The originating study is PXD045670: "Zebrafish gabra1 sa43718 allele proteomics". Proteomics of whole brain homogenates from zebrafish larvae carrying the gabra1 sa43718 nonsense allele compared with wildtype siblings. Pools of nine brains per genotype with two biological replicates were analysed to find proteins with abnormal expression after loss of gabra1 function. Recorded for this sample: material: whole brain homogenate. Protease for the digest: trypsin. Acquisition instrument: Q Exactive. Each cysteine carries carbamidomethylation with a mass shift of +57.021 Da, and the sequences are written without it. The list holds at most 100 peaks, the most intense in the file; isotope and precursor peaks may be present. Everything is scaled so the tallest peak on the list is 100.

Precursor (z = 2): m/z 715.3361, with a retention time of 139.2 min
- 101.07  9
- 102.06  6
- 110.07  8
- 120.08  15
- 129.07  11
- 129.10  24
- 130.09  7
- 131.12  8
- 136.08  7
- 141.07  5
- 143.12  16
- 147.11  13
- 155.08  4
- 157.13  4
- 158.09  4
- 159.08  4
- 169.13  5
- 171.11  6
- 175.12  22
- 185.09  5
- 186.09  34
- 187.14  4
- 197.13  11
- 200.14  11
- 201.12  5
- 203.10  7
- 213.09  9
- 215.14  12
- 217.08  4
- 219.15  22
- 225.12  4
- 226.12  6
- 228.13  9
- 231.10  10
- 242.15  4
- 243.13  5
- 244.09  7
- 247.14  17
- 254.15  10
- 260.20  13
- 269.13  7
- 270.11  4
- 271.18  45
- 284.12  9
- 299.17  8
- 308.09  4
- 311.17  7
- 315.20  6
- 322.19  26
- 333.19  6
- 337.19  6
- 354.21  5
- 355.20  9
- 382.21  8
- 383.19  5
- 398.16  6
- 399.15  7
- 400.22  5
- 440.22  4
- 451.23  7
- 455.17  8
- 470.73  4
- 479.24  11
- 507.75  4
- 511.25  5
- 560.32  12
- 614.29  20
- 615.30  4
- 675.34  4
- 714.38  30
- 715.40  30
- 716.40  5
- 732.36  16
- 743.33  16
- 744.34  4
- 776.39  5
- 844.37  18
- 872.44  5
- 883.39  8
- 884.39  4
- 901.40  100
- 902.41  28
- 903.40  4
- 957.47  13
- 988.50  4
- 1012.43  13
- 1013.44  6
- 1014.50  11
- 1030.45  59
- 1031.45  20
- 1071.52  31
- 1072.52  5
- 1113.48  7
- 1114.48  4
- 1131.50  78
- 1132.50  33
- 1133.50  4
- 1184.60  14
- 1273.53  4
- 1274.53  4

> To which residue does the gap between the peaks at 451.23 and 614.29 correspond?
The gap equals 163.06 and corresponds to tyrosine (Y), which has a residue mass of 163.06.

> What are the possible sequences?
AGGLTEGTEYEFR
Posterior probability: 99%
Runners-up: none

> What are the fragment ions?
101.07	a2
102.06	E immonium
120.08	F immonium
129.07	b2
136.08	Y immonium
141.07	internal GT-H2O
143.12	internal GL-CO
158.09	a3
159.08	internal GT
171.11	internal GL
175.12	y1
186.09	b3
187.14	internal LT-CO
197.13	internal LT-H2O
203.10	internal TE-CO
213.09	internal TE-H2O
215.14	internal LT
228.13	internal GGL
231.10	internal TE
271.18	a4
299.17	b4
322.19	y2
382.21	b5-H2O
400.22	b5
451.23	y3
511.25	b6-H2O
614.29	y4
615.30	y4 isotope
743.33	y5
744.34	y5 isotope
883.39	y7-H2O
884.39	y7-H2O isotope
901.40	y7
902.41	y7 isotope
1012.43	y8-H2O
1013.44	y8-H2O isotope
1030.45	y8
1031.45	y8 isotope
1113.48	y9-H2O
1114.48	y9-H2O isotope
1131.50	y9
1132.50	y9 isotope
1133.50	y9 2nd isotope
Probable co-eluting peptide: FVIGGPQGDAGVTGR [z=2] - b2 247.14, y3 333.19, y6 560.32, y7 675.34, y8 732.36, y10 957.47, y11 1014.50, y12 1071.52, y13 1184.60